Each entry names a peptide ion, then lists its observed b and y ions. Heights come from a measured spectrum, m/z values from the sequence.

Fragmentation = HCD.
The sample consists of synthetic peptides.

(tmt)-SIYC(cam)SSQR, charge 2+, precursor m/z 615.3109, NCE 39
175.119[1.00] (y1)|317.202[0.44] (b1)|390.210[0.08] (y3)|430.286[0.47] (b2)|477.242[0.10] (y4)
593.350[0.48] (b3)|637.272[0.14] (y5)|753.380[0.37] (b4)|800.336[0.19] (y6)|840.412[0.20] (b5)
913.420[0.13] (y7)|927.444[0.15] (b6)|1055.503[0.11] (b7)

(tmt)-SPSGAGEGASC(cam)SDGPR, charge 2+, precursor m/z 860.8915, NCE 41
175.119[0.14] (y1)|272.172[0.04] (y2)|317.202[0.26] (b1)|329.193[1.00] (y3)|444.220[0.02] (y4)
501.287[0.04] (b3)|531.252[0.02] (y5)|558.308[0.05] (b4)|629.346[0.05] (b5)|686.367[0.04] (b6)
691.283[0.01] (y6)|778.315[0.03] (y7)|815.410[0.06] (b7)|849.352[0.01] (y8)|872.431[0.05] (b8)
906.373[0.09] (y9)|943.468[0.03] (b9)|1030.500[0.02] (b10)|1035.416[0.01] (y10)|1092.438[0.04] (y11)
1163.475[0.02] (y12)|1220.496[0.03] (y13)|1307.528[0.03] (y14)|1392.590[0.03] (b13)|1404.581[0.10] (y15)

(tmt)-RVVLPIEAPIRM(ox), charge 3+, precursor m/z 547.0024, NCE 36
166.053[0.05] (y1)|193.639[0.10] (b1++)|243.174[0.06] (b2++)|266.649[0.11] (y4++)|292.708[0.23] (b3++)
302.168[0.02] (y5++)|322.154[0.02] (y2)|349.250[0.44] (b4++)|386.271[0.03] (b1)|397.776[1.00] (b5++)
435.238[0.02] (y3)|454.318[0.42] (b6++)|471.758[0.06] (y8++)|485.340[0.02] (b2)|518.839[0.88] (b7++)
532.291[0.26] (y4)|554.358[0.57] (b8++)|584.408[0.10] (b3)|602.884[0.10] (b9++)|603.328[0.15] (y5)
659.426[0.10] (b10++)|697.492[0.21] (b4)|732.371[0.21] (y6)|845.455[0.05] (y7)|907.629[0.03] (b6)
942.508[0.05] (y8)|1036.672[0.03] (b7)|1107.709[0.04] (b8)

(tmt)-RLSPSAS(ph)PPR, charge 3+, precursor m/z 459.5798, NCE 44
175.119[1.00] (y1)|193.639[0.32] (b1++)|250.181[0.06] (b2++)|272.172[0.26] (y2)|293.697[0.17] (b3++)
342.224[0.05] (b4++)|369.224[0.57] (y3)|385.740[0.42] (b5++)|421.258[0.11] (b6++)|586.387[0.03] (b3)
770.472[0.06] (b5)

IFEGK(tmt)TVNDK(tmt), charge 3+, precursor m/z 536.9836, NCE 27
261.160[0.25] (b2)|376.276[0.90] (y1)|390.202[0.05] (b3)|402.744[0.05] (b5++)|453.268[0.05] (b6++)
491.303[0.15] (y2)|502.803[0.10] (b7++)|581.863[0.05] (y6++)|605.346[1.00] (y3)|610.374[0.40] (y7++)
617.337[0.05] (b9++)|674.895[0.75] (y8++)|704.414[0.10] (y4)|748.430[0.15] (y9++)|805.462[0.10] (y5)

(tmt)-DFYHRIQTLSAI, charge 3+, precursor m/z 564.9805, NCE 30
132.102[0.44] (y1)|203.139[0.21] (y2)|290.171[0.04] (y3)|345.197[0.04] (b1)|474.748[0.04] (b5++)
492.266[0.10] (b2)|531.290[0.03] (b6++)|595.319[0.11] (b7++)|632.361[0.03] (y6)|645.843[0.31] (b8++)
655.329[0.02] (b3)|702.385[0.43] (b9++)|745.901[1.00] (b10++)|781.420[0.99] (b11++)

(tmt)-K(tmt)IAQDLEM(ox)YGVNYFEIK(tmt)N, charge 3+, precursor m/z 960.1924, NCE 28
294.218[0.03] (b1++)|350.760[0.05] (b2++)|386.278[0.06] (b3++)|440.260[0.02] (y5++)|450.308[0.10] (b4++)
490.319[0.68] (y2)|507.821[1.00] (b5++)|521.792[0.03] (y6++)|564.363[0.31] (b6++)|578.814[0.03] (y7++)
587.428[0.06] (b1)|603.403[0.43] (y3)|628.884[0.72] (b7++)|700.512[0.05] (b2)|702.402[0.98] (b8++)
732.445[0.50] (y4)|738.390[0.08] (y10++)|783.934[0.72] (b9++)|812.444[0.87] (b10++)|861.979[0.95] (b11++)
879.514[0.76] (y5)|899.608[0.04] (b4)|919.000[0.68] (b12++)|1000.532[0.38] (b13++)|1014.635[0.08] (b5)
1042.577[0.35] (y6)|1074.066[0.10] (b14++)|1127.719[0.07] (b6)|1138.587[0.15] (b15++)|1156.620[0.54] (y7)
1255.688[0.09] (y8)|1256.761[0.14] (b7)|1312.710[0.21] (y9)|1403.797[0.05] (b8)|1475.773[0.06] (y10)
1566.860[0.02] (b9)|1622.809[0.01] (y11)

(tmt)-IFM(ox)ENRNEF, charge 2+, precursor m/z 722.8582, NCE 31
166.086[0.06] (y1)|343.254[0.80] (b1)|409.172[0.03] (y3)|490.323[0.37] (b2)|518.776[0.25] (b6++)
565.273[0.07] (y4)|575.797[0.10] (b7++)|637.358[0.17] (b3)|640.319[0.57] (b8++)|679.316[1.00] (y5)
766.401[0.32] (b4)|808.358[0.16] (y6)|880.444[0.12] (b5)|1102.462[0.32] (y8)

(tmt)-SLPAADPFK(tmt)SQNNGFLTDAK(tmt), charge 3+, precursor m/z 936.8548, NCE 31
317.202[0.16] (b1)|376.276[0.07] (y1)|430.286[0.36] (b2)|447.313[0.38] (y2)|562.340[0.05] (y3)
598.376[0.04] (b4)|663.387[0.07] (y4)|669.413[0.05] (b5)|693.413[0.09] (b9++)|736.929[0.04] (b10++)
776.472[0.06] (y5)|784.440[0.73] (b6)|800.959[0.04] (b11++)|857.980[0.05] (b12++)|891.002[0.05] (y12++)
915.002[0.06] (b13++)|923.540[0.03] (y6)|943.512[0.02] (b14++)|964.536[0.01] (y13++)|980.561[0.06] (y7)
1013.062[1.00] (y14++)|1017.046[0.06] (b15++)|1028.561[0.02] (b8)|1070.576[0.04] (y15++)|1073.589[0.04] (b16++)
1094.604[0.04] (y8)|1106.094[0.03] (y16++)|1124.112[0.02] (b17++)|1141.613[0.01] (y17++)|1181.626[0.23] (b18++)
1190.139[0.30] (y18++)|1208.647[0.05] (y9)|1217.144[0.02] (b19++)|1246.681[0.03] (y19++)|1336.706[0.02] (y10)
1423.738[0.05] (y11)

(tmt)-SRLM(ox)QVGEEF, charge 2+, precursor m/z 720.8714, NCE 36
166.086[1.00] (y1)|295.129[0.16] (y2)|317.202[0.16] (b1)|431.244[0.09] (b5++)|473.303[0.28] (b2)
480.779[0.12] (b6++)|481.193[0.06] (y4)|509.289[0.16] (b7++)|573.811[0.56] (b8++)|580.261[0.09] (y5)
586.387[0.12] (b3)|638.332[0.38] (b9++)|733.423[0.06] (b4)|861.481[0.09] (b5)|960.550[0.03] (b6)
1017.571[0.06] (b7)|1146.614[0.06] (b8)

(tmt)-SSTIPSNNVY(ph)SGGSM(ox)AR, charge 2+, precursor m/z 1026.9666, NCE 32
175.119[0.08] (y1)|246.156[0.04] (y2)|317.202[0.12] (b1)|393.191[0.01] (y3)|404.234[0.10] (b2)
480.223[0.01] (y4)|505.282[0.46] (b3)|537.245[0.02] (y5)|594.266[0.02] (y6)|618.366[1.00] (b4)
681.298[0.03] (y7)|715.419[0.01] (b5)|718.287[0.03] (y13++)|802.451[0.04] (b6)|916.494[0.04] (b7)
924.328[0.04] (y8)|1023.397[0.02] (y9)|1030.537[0.04] (b8)|1129.605[0.04] (b9)|1137.439[0.02] (y10)
1251.482[0.01] (y11)|1435.567[0.26] (y13)|1548.651[0.01] (y14)|1736.731[0.01] (y16)

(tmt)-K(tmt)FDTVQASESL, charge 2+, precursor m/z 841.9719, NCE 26
132.102[0.03] (y1)|219.134[0.12] (y2)|348.177[0.02] (y3)|435.209[0.02] (y4)|506.246[0.03] (y5)
525.323[0.16] (b5++)|587.428[0.06] (b1)|589.353[0.65] (b6++)|624.871[0.67] (b7++)|634.304[0.05] (y6)
668.387[0.51] (b8++)|732.909[1.00] (b9++)|734.497[0.02] (b2)|776.425[0.63] (b10++)|834.420[0.02] (y8)
849.523[0.14] (b3)|950.571[0.04] (b4)|1049.640[0.11] (b5)|1177.698[0.09] (b6)|1248.735[0.05] (b7)
1335.767[0.02] (b8)|1464.810[0.01] (b9)